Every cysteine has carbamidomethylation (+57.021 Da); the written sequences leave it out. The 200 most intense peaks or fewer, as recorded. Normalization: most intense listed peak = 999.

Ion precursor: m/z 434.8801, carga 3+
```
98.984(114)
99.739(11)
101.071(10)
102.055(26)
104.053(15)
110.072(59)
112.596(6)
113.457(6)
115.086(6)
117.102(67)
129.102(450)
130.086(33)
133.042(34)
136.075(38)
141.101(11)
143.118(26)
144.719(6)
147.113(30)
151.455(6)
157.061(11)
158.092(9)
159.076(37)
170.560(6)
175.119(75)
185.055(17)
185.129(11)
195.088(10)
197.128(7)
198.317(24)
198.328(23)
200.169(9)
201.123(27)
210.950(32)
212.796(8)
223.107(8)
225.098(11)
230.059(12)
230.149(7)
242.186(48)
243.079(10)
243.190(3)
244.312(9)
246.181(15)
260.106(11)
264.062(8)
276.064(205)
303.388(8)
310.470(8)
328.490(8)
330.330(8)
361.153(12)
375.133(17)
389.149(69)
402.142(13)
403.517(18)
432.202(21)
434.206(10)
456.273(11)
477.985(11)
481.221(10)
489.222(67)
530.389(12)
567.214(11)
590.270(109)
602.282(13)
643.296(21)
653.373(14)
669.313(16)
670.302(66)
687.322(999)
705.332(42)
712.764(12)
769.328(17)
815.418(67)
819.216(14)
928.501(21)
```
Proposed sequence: VCDLKPTGPCR
How sure: 99%
Modified residues: only the fixed ones; Elemental formula: C53H91N17O17S2; Monoisotopic mass: 1301.6220 Da; Precursor mass error: -2.7 ppm; Explained intensity: 57%; Backbone bonds with an ion: 9 of 10; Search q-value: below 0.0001; Neutral mass: 1301.618 Da; Order not shown by the fragments: P9-C10
Interpreted peaks: 687.322 y6, 276.064 int. CD, 590.270 y5, 175.119 y1, 389.149 int. CDL, 815.418 y7, 489.222 y4, 670.302 y6-NH3, 242.186 int. LK, 159.076 int. TG, 133.042 imm C(cam), 928.501 y8, 432.202 y3, 375.133 b3, 669.313 y6-H2O, 602.282 y10^2, 260.106 b2, 158.092 y1-NH3, 243.190 int. LK isotope

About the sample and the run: Derived from Schistosoma mansoni. The sample: material: esophageal fragment of adult worm; time: adult, 45 days after mouse infection. Protease: trypsin. The measurements were made on Q Exactive HF.